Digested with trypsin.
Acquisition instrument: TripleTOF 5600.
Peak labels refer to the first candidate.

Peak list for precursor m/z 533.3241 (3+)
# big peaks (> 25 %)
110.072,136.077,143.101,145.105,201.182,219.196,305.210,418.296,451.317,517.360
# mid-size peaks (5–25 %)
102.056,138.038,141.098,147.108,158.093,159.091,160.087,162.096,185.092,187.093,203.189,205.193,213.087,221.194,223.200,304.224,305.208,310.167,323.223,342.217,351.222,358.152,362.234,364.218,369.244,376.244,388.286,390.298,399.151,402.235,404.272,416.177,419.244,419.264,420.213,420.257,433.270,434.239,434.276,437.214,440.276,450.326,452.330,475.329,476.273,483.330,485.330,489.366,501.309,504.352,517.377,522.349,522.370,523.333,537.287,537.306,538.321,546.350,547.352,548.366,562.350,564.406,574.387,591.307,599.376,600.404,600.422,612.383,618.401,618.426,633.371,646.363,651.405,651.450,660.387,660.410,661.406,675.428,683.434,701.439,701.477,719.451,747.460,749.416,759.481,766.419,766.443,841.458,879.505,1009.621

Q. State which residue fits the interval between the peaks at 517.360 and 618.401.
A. The spacing of 101.041 matches threonine (T), whose residue mass is 101.048.

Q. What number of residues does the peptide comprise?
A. A total of 9 residues.

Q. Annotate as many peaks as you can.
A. 418.296 is b1, 451.317 is y1, 305.210 is tag ion, 517.360 is b2, 522.349 is y2, 766.419 is y4, 390.298 is a1, 600.404 is b3-H2O, 701.439 is b4-H2O, 719.451 is b4, 618.401 is b3, 651.405 is y3, 633.371 is y3-H2O, 879.505 is y5, 489.366 is a2

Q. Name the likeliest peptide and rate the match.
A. [iTRAQ8plex]-IVTTLN[Deamidated]EAK[iTRAQ8plex], probability 99%